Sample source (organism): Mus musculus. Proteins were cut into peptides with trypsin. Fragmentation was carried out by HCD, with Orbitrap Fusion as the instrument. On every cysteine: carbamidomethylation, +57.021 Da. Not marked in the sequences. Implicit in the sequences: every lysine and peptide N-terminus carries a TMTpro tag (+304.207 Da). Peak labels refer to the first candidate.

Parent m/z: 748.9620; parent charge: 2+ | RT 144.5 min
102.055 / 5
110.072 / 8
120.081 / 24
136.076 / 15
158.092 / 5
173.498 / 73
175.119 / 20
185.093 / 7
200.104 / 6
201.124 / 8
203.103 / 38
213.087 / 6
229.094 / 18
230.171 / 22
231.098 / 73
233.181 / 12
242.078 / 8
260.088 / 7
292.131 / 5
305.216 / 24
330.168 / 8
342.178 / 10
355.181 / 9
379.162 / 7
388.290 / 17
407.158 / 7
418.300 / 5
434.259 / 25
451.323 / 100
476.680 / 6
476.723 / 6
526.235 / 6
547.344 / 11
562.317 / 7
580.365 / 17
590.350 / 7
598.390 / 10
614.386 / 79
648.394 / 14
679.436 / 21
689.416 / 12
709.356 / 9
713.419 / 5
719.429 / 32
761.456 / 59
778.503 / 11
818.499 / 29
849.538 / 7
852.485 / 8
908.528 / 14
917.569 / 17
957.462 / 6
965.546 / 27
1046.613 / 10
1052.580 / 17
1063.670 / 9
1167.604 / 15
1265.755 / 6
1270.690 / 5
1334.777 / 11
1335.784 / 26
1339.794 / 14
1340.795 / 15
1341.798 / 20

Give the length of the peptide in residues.
Number of residues: 8.

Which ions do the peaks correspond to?
y(1) = 451.323 | y(2) = 580.365 | y(3) = 679.436 | y(4) = 778.503 | y(5) = 849.538 | y(7) = 1063.670 | b(1) = 434.259 | b(2) = 547.344 | b(3) = 648.394 | b(4) = 719.429 | b(5) = 818.499 | b(6) = 917.569 | b(7) = 1046.613 | imm E = 102.055 | tag ion = 305.216

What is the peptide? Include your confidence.
ELTAVVQ(deam)K
Reliability: 99%
Other possibilities: none

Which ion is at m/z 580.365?
At m/z 580.365: y(2), corresponding to the last 2 residues (QK), charge 1+.

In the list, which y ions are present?
y1, y2, y3, y4, y5 and y7.